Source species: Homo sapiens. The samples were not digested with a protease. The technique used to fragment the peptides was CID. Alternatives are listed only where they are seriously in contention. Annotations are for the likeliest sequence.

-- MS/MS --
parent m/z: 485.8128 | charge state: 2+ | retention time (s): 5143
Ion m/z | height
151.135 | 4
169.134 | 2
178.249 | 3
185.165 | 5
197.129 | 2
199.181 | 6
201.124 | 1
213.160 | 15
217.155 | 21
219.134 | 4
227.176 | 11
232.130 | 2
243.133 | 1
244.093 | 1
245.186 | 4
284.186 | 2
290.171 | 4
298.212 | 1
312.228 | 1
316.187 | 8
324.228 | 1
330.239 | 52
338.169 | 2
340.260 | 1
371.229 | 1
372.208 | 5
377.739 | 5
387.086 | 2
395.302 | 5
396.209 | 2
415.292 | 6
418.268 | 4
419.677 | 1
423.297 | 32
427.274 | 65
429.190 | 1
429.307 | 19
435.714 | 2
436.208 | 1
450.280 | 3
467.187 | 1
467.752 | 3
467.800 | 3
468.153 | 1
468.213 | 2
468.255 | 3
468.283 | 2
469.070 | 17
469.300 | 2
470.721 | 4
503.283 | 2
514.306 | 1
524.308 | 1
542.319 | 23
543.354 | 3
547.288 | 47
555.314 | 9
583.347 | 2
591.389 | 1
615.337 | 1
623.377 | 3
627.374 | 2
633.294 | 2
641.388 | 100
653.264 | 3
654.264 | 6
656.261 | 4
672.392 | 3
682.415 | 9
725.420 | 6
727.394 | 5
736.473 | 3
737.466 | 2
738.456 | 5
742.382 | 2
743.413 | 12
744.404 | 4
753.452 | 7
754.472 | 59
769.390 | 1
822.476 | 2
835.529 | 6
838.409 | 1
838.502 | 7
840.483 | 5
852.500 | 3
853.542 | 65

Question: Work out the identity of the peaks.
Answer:
- y(2), 217.155
- y(3), 330.239
- y(4), 429.307
- b(2), 227.176
- b(5), 542.319
- b(6), 641.388
- b(7), 754.472
- b(8), 853.542
- y(3)-H2O, 312.228
- b(5)-H2O, 524.308
- b(6)-H2O, 623.377
- b(8)-H2O, 835.529
- a(2), 199.181
- internal VI-CO, 185.165
- internal VI, 213.160

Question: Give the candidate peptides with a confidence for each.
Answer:
  ILTDVVIVV - very high
Another precursor seems to contribute: ILPVPAFNV/2 at m/z 485.29, with y(2) 232.130, b(3) 324.228, b(4) 423.297, y(5) 547.288, b(6) 591.389, b(7) 738.456, y(7) 743.413, b(8) 852.500